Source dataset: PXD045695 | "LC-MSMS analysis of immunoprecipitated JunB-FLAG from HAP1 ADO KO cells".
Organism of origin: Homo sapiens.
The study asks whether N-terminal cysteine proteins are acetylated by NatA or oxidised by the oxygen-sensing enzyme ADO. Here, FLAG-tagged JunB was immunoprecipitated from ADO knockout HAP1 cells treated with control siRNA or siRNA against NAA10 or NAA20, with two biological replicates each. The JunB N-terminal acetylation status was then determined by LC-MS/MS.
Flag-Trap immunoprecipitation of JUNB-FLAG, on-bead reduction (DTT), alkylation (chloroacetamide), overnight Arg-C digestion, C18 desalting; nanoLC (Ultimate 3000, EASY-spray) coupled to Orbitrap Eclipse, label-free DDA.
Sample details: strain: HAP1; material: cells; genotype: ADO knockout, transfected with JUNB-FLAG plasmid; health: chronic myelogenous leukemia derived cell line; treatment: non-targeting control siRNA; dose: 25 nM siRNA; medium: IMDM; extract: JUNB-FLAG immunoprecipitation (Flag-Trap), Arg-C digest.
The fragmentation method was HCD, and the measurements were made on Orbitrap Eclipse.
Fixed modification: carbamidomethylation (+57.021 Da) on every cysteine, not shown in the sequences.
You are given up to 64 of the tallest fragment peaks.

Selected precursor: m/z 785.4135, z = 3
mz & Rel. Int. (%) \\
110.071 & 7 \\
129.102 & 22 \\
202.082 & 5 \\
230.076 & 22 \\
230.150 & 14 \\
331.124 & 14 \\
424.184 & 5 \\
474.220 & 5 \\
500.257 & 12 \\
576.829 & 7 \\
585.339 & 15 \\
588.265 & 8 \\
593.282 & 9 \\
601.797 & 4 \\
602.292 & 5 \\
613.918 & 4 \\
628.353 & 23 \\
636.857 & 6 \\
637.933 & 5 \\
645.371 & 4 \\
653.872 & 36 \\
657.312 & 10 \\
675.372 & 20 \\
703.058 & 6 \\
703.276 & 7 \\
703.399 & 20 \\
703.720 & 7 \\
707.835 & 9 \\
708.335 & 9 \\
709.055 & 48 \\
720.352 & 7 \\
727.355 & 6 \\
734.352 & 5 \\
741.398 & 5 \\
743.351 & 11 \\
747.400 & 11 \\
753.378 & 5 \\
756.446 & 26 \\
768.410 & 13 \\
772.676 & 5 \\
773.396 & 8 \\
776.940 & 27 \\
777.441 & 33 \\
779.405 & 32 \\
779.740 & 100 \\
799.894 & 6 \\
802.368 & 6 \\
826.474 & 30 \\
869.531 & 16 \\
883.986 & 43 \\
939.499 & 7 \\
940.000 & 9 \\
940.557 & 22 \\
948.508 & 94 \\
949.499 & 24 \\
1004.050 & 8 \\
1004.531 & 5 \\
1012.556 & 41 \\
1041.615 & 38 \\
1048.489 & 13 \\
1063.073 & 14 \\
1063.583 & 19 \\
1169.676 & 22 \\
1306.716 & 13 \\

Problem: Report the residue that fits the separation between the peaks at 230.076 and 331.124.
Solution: That is a gap of 101.048, so it matches threonine (T) (residue mass 101.048).

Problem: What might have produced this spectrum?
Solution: NDTKEDVFVHQTAIKKNNPR (near certain, 99%)

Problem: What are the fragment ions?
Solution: imm H 110.071, a(2) 202.082, b(2) 230.076, internal TK 230.150, b(3) 331.124, internal DTKE 474.220, y(4) 500.257, y(10)-NH3++ 576.829, y(10)++ 585.339, b(5) 588.265, b(10)++ 593.282, y(5) 628.353, y(11)++ 653.872, b(11)++ 657.312, y(17)+++ 675.372, y(12)++ 703.399, b(12)++ 707.835, b(12)++ 13C 708.335, y(18)+++ 709.055, b(13)-H2O++ 734.352, b(13)++ 743.351, y(19)+++ 747.400, y(6) 756.446, y(13)++ 776.940, y(13)++ 13C 777.441, prec-H2O+++ 779.405, prec-NH3+++ 779.740, b(14)++ 799.894, b(7) 802.368, y(14)++ 826.474, y(7) 869.531, y(15)++ 883.986, y(16)-H2O++ 939.499, y(16)-NH3++ 940.000, y(8) 940.557, y(16)++ 948.508, y(17)-NH3++ 1004.050, y(17)++ 1012.556, y(9) 1041.615, b(9) 1048.489, y(18)++ 1063.073, y(18)++ 13C 1063.583, y(10) 1169.676, y(11) 1306.716